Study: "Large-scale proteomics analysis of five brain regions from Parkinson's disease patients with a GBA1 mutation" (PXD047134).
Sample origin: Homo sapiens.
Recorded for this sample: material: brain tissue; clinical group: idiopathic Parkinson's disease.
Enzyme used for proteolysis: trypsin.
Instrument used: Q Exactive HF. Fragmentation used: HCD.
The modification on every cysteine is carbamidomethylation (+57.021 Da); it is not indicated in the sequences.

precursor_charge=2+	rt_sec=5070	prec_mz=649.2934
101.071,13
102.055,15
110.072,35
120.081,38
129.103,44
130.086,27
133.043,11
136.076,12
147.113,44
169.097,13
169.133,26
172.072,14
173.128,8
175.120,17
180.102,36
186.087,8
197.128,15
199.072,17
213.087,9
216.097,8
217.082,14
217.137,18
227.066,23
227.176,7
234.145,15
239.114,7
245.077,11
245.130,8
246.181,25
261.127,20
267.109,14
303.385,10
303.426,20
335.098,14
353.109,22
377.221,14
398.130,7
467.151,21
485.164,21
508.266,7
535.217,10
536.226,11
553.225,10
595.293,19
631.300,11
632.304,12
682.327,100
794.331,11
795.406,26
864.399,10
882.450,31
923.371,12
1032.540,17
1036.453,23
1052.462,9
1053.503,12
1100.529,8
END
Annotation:
| m/z | ion |
|---|---|
| 147.113 | y1 +K |
| 246.181 | y2 +V |
| 377.221 | y3 +M |
| 508.266 | y4 +M |
| 595.293 | y5 +S |
| 682.327 | y6 +S |
| 795.406 | y7 +I |
| 882.450 | y8 +S |
| 1053.503 | y10 +GN |
| 245.077 | b2 +ED |
| 129.103 | y1-18 |
| 130.086 | y1-17 |
| 227.066 | b2-18 |
| 398.130 | b4-18 |
| 485.164 | b5-18 |
| 102.055 | a1 |
| 217.082 | a2 |
Peptide: EDGNSISSMMVK
P(correct): 0.99
Formula: C51H88N14O21S2; Precursor error: +2.5 ppm; Protein match: Solute carrier family 15 member 2 (SLC15A2, Q16348); Organism: Homo sapiens; Order not fixed by the main ion series: E1-D2, G3-N4